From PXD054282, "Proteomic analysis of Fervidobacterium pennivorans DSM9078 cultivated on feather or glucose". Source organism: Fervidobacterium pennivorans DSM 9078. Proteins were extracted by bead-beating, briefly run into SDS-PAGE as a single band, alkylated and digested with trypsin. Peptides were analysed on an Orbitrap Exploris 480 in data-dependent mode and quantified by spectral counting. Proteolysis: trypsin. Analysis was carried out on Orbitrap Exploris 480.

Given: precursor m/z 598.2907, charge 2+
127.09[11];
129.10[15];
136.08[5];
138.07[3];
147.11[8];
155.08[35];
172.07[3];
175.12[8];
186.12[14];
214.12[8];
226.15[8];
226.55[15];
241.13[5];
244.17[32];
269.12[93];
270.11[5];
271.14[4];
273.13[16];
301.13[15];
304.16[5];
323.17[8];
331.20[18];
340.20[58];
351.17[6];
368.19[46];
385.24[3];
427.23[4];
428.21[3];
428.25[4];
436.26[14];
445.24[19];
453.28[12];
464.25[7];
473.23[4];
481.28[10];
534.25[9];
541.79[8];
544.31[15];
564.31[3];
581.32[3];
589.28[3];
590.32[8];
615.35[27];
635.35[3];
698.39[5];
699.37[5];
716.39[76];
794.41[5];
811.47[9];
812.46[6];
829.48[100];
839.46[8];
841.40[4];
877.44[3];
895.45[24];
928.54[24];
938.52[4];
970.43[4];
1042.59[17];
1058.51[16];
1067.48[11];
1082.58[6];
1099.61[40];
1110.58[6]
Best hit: HYTFTIEER
ID confidence: 90%
Next best: none close
Precursor mass error: -0.1 ppm | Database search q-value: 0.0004 | Protein match: Phosphopantetheine adenylyltransferase (coaD, H9UA43) | Measured neutral mass: 1194.567 Da | Order not fixed by the main ion series: F4-E7
Fragment matches: 175.12: y1; 304.16: y2; 794.41: y6; 895.45: y7; 1058.51: y8; 301.13: b2; 877.44: y7-H2O; 273.13: a2; 589.28: precursor-H2O²⁺; 136.08: imm. Y